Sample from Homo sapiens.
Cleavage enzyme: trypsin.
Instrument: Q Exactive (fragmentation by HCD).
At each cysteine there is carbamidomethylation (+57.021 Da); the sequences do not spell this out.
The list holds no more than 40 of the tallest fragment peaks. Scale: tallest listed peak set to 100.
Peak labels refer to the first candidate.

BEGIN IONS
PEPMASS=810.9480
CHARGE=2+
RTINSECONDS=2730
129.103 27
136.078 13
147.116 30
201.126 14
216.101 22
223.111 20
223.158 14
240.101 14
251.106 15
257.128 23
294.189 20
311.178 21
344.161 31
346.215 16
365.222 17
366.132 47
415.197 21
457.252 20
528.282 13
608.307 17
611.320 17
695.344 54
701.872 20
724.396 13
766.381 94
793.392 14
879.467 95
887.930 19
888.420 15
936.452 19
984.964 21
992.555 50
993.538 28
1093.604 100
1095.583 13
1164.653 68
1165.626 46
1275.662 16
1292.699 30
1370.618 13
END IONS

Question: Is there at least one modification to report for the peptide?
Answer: Nope.

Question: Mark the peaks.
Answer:
1093.604,y10+
879.467,y8+
766.381,y7+
1164.653,y11+
695.344,y6+
992.555,y9+
344.161,internal SQQ
147.116,y1+
1292.699,y12+
129.103,y1-H2O+
257.128,internal QQ
216.101,internal SQ
415.197,internal SQQA
311.178,b3-H2O+
701.872,y13-H2O++
457.252,b4+
294.189,y2+
611.320,b6-H2O+
608.307,y5+
365.222,y3+
1275.662,y12-NH3+
201.126,b2+
528.282,b5+

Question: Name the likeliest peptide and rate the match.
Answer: ISQQATLLASNEAFK
Confidence in the match: 0.99

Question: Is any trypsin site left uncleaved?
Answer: There are none.

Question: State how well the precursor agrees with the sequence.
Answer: +18.2 ppm, based on a calculated m/z of 810.9332.

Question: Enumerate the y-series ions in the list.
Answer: y1, y2, y3, y5, y6, y7, y8, y9, y10, y11 and y12.